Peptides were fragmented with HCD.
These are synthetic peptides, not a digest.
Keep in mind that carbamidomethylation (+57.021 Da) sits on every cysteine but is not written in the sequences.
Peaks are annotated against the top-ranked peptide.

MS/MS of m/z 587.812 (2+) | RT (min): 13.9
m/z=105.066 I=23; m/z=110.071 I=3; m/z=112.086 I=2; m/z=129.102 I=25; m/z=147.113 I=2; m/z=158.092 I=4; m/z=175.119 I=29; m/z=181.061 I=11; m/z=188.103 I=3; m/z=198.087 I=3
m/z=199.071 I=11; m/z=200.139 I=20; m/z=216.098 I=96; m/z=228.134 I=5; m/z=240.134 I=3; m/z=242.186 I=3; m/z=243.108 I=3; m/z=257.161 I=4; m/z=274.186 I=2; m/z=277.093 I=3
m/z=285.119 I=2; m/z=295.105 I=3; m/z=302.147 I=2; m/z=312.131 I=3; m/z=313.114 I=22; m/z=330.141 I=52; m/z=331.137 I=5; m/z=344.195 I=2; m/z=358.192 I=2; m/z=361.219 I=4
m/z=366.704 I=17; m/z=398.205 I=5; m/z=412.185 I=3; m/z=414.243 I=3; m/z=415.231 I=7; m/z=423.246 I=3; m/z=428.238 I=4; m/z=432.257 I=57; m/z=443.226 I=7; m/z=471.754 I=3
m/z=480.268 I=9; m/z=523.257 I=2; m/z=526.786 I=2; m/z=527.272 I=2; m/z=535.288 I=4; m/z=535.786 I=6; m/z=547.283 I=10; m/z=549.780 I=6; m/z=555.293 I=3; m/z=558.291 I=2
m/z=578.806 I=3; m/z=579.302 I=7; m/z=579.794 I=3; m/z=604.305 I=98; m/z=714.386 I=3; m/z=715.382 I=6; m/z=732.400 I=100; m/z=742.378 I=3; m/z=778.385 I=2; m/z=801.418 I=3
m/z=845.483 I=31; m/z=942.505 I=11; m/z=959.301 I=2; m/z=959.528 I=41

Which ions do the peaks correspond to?
732.400 y7
604.305 y6
216.098 b2
432.257 y4
330.141 b3
959.528 y9
845.483 y8
175.119 y1
313.114 b3-NH3
200.139 internal NI-CO
366.704 y7 2+
199.071 b2-NH3
942.505 y9-NH3
547.283 y5
480.268 y9 2+
443.226 b4
579.302 precursor-NH3 2+
415.231 y4-NH3
535.786 y10-NH3 2+
228.134 internal NI
535.288 y10-H2O 2+
158.092 y1-NH3
257.161 y2-NH3
361.219 y3
714.386 y7-H2O
423.246 y8 2+
242.186 internal IK
243.108 internal QN
312.131 b3-H2O
198.087 b2-H2O
578.806 precursor-H2O 2+
471.754 y9-NH3 2+
188.103 a2
414.243 y4-H2O
302.147 a3
358.192 y7-NH3 2+
274.186 y2
344.195 y3-NH3
112.086 Imm-R-NH3

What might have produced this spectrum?
SQNIKGDASVR (confidence 0.99)

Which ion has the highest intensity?
mz=732.400; ion=y7; description=the last 7 residues (KGDASVR), charge 1+

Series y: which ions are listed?
y1, y2, y3, y4, y5, y6, y7, y8 and y9.